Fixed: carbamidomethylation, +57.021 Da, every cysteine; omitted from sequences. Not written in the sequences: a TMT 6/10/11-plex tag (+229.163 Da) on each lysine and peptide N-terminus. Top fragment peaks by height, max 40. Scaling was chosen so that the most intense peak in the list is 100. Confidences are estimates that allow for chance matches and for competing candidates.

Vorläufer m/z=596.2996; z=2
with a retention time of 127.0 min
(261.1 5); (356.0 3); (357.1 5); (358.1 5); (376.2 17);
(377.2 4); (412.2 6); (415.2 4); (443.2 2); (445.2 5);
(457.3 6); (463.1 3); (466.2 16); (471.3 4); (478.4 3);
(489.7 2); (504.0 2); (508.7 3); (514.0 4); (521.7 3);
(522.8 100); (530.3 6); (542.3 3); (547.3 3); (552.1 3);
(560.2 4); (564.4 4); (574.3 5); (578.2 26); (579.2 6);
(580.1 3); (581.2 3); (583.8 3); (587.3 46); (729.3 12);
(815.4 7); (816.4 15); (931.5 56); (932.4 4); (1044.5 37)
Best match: LQEESDLE (prob. 0.99)
PTMs: only the fixed ones
Chemical formula: C47[13C]4H83N10[15N]O21
Taxon: Rattus norvegicus
Peptide ends: one end was not made by the enzyme
Order taken from the database: L1-Q2
Marked peaks:
- 261.1: y2
- 376.2: y3
- 463.1: y4
- 471.3: b2
- 729.3: b4
- 816.4: b5
- 931.5: b6
- 1044.5: b7
- 445.2: y4-H2O
- 574.3: y5-H2O
- 587.3: p-H2O^2+
- 377.2: y3 M+1
- 932.4: b6 M+1

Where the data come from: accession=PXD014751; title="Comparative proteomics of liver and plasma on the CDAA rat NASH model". The sample under study is from Rattus norvegicus. Recorded for this sample: strain: Han Wistar (RjHan:WI); time: 12 weeks on diet; diet: CDAA and CSAA animals mixed in one TMT plex. Enzyme: trypsin. Measured on Orbitrap Fusion Lumos (CID). Fragment m/z values are accurate only to about 0.5.